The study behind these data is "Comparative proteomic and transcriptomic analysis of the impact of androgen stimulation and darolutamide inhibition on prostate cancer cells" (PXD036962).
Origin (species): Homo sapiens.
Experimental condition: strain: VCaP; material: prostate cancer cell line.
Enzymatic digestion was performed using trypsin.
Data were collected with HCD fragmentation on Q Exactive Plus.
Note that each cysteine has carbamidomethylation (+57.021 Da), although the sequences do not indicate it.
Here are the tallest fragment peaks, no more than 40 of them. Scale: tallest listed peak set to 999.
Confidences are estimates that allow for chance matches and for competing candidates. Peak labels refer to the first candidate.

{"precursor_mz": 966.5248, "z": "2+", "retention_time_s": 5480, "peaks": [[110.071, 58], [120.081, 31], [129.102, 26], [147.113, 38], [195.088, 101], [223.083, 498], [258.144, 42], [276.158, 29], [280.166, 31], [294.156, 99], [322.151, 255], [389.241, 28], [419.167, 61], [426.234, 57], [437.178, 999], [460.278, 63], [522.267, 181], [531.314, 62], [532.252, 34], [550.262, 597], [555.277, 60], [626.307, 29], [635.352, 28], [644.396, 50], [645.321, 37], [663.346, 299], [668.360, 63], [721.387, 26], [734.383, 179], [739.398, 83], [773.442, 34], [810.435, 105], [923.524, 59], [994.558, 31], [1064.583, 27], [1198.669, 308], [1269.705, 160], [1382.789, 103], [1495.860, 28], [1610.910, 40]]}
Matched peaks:
  147.11 y1
  276.16 y2
  389.24 y3
  460.28 y4
  531.31 y5
  644.40 y6
  773.44 y7
  1198.67 y11
  1269.71 y12
  635.35 y12++
  1382.79 y13
  1495.86 y14
  1610.91 y15
  223.08 b2
  322.15 b3
  437.18 b4
  550.26 b5
  663.35 b6
  734.38 b7
  129.10 y1-H2O
  258.14 y2-H2O
  419.17 b4-H2O
  532.25 b5-H2O
  195.09 a2
  294.16 a3
  522.27 a5
  426.23 int PTVQ
  555.28 int PTVQE
  668.36 int PTVQEL
  110.07 imm(H)
Proposed sequence: [+27.9949]-GHVDILAPTVQELAALEK, probability 90%
Mods: formylation on the N-terminus; Error: -0.7 ppm; Matched intensity: 91%; Bond coverage: 13 of 17; Protein match: ATP-dependent RNA helicase DDX1 (DDX1, Q92499); Residues: 703-720; Neutral mass: 1931.035 Da; Order taken from the database: G1-H2, P8-Q11